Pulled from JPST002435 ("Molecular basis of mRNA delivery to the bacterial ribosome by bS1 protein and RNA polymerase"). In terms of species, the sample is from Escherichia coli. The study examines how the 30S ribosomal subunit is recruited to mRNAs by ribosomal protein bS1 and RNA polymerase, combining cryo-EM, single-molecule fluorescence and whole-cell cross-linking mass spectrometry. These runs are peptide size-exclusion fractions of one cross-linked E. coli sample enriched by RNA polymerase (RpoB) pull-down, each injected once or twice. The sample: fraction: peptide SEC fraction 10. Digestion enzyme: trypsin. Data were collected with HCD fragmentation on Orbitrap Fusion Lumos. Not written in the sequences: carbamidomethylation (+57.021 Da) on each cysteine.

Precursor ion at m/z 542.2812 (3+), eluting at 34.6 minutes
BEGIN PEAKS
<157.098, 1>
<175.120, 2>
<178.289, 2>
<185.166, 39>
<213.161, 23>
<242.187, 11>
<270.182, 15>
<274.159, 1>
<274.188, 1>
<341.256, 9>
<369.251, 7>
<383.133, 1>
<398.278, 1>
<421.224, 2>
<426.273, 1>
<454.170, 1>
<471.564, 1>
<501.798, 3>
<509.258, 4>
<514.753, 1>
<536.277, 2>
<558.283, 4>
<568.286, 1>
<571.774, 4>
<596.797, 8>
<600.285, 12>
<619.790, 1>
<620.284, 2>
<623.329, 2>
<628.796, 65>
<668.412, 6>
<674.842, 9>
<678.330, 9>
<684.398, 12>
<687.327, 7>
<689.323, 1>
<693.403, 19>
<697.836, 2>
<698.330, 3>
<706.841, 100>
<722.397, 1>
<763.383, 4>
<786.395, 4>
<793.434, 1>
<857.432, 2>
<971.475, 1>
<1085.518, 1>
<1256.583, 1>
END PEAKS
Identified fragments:
- y15^2+, 706.841
- y13^2+, 628.796
- a2, 185.166
- b2, 213.161
- b3, 270.182
- y12^2+, 600.285
- a3, 242.187
- y14^2+, 678.330
- a4, 341.256
- y15-64^2+, 674.842
- y13-64^2+, 596.797
- y5, 687.327
- b4, 369.251
- y6, 786.395
- y4, 558.283
- y16^2+, 763.383
- y11^2+, 571.774
- y16^3+, 509.258
- y15-17^2+, 698.330
- y13-17^2+, 620.284
- p-18^3+, 536.277
- y7, 857.432
- y1, 175.120
- y15-18^2+, 697.836
- y3, 421.224
- y5-64, 623.329
- y6-64, 722.397
- y12-64^2+, 568.286
- y13, 1256.583
- b5, 426.273
- y15^3+, 471.564
- y8, 971.475
- y13-18^2+, 619.790
- y2, 274.188
- y9^2+, 514.753
- y7-64, 793.434
- a5, 398.278
- y10, 1085.518
- int. GV, 157.098
Candidates, best first:
* VIGVGGGGGNAVEHM(ox)VR | 99%
Modified residues: oxidation on M15; Theoretical neutral mass: 1623.8151 Da; Precursor mass error: +4.1 ppm; Share of listed intensity explained: 89%; Bond coverage: 16 of 16; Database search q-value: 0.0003; Observed mass: 1623.822 Da